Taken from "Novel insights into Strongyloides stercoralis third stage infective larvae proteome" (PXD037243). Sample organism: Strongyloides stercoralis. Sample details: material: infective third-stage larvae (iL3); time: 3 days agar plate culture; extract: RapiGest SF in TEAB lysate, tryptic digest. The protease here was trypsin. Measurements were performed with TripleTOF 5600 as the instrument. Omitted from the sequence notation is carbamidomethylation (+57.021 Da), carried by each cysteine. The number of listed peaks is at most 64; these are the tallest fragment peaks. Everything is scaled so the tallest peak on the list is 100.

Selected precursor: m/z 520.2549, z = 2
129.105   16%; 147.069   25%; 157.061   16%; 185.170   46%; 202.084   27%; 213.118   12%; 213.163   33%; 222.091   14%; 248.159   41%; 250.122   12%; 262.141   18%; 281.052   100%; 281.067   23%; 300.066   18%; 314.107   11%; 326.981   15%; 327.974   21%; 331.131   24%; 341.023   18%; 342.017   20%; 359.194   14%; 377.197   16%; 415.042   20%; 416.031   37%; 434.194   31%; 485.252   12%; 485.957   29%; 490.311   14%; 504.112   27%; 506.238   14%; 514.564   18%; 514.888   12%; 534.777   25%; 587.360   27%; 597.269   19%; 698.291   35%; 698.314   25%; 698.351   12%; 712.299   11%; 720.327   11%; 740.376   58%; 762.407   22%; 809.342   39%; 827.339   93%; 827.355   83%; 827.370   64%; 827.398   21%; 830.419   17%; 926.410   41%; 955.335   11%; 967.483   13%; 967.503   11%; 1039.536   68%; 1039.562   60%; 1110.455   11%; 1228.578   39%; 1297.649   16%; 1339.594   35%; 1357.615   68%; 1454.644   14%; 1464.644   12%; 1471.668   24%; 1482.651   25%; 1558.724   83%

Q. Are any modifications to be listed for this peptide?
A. The answer is no.

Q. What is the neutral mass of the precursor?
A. 1038.495 Da, found by subtracting 1.00728 from the m/z and multiplying the difference by 2.

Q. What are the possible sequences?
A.
  LVETYGDDK, 0.99

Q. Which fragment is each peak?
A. b2 (213.163), y2 (262.141), y4 (434.194), y6 (698.291), y7-H2O (809.342), y7 (827.339), y8 (926.410)

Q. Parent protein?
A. GLOBIN domain-containing protein (A0A0K0ESR1), residues 70 to 78.